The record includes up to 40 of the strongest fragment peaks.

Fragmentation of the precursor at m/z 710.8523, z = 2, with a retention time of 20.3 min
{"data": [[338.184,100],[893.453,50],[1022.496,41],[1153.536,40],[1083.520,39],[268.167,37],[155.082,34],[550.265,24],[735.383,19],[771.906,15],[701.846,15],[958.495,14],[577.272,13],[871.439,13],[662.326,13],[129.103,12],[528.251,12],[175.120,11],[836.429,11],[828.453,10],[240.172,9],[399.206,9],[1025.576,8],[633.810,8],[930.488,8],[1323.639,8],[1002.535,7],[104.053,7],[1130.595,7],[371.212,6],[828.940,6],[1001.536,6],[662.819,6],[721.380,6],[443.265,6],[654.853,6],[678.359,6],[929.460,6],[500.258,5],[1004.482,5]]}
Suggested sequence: PGIMEGTGKPDYR (very strong, 99%)
Mods: none; Elemental formula: C61H97N17O20S; Calculated monoisotopic mass: 1419.6816 Da; From protein: Putative K(+)-stimulated pyrophosphate-energized sodium pump (hppA, A0A8S0VVN1); Location: 536-548; Species: Acididesulfobacillus acetoxydans; Measured neutral mass: 1419.690 Da; Order taken from the database: P10-D11
Fragment assignments: 175.120 is y1, 338.184 is y2, 550.265 is y4, 678.359 is y5, 735.383 is y6, 836.429 is y7, 893.453 is y8, 1022.496 is y9, 1153.536 is y10, 577.272 is y10++, 633.810 is y11++, 1323.639 is y12, 662.326 is y12++, 155.082 is b2, 268.167 is b3, 399.206 is b4, 528.251 is b5, 871.439 is b9, 1083.520 is b11, 1004.482 is y9-H2O, 240.172 is a3, 371.212 is a4, 500.258 is a5, 701.846 is prec-H2O++, 104.053 is imm. M

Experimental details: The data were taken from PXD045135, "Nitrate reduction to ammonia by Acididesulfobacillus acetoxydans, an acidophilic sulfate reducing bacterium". Species of origin: Acididesulfobacillus acetoxydans. The protease used was trypsin. Instrument and fragmentation method: Orbitrap Exploris 480, HCD.